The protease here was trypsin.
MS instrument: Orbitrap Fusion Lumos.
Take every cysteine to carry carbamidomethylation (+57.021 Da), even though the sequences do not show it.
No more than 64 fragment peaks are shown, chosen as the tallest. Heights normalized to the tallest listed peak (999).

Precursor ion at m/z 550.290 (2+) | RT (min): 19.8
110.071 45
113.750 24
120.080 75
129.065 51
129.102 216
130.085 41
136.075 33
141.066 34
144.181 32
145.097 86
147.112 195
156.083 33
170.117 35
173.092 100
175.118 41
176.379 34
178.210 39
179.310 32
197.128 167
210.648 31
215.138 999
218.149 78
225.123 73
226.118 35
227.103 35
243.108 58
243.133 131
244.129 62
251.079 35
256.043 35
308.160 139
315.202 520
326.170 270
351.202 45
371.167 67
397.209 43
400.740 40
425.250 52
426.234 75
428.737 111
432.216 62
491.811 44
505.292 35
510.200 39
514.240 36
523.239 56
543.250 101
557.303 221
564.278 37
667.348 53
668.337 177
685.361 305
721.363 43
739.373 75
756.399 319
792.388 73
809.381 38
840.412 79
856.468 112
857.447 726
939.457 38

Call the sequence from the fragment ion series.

The uncharged mass of the precursor at m/z 550.290 (2+) is 1098.565 Da.

y series from the C-terminal end, starting value H2O + H+ (19.018):
y1 147.112: +128.094 = K
y2 218.149: +71.037 = A
y3 315.202: +97.053 = P
y5 557.303: +242.101 = possibly N + Q
y6 685.361: +128.058 = Q
y7 756.399: +71.038 = A
y8 857.447: +101.048 = T
Whole peptide (MH+) minus the last y ion: 242.13 = possibly E + L/I, or K + N

Reading, N- to C-terminus: [242.13]TAQ[242.101]PAK (unresolved stretches are given as masses).

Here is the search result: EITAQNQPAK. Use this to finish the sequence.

The gap of 242.13 is EI, calculated 242.127.
The gap of 242.101 is NQ, calculated 242.102.
The whole peptide comes to 1098.567 Da, against 1098.565 measured.

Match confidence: 99%
Labelled peaks: 129.10 -> y1-H2O; 130.09 -> y1-NH3; 145.10 -> internal-TA-CO; 147.11 -> y1; 173.09 -> internal-TA; 215.14 -> a2; 218.15 -> y2; 225.12 -> b2-H2O; 226.12 -> internal-QP; 243.11 -> internal-QN; 243.13 -> b2; 315.20 -> y3; 326.17 -> b3-H2O; 371.17 -> internal-QNQ; 397.21 -> b4-H2O; 425.25 -> y4-H2O; 426.23 -> y4-NH3; 557.30 -> y5; 668.34 -> y6-NH3; 685.36 -> y6; 739.37 -> y7-NH3; 756.40 -> y7; 840.41 -> y8-NH3; 857.45 -> y8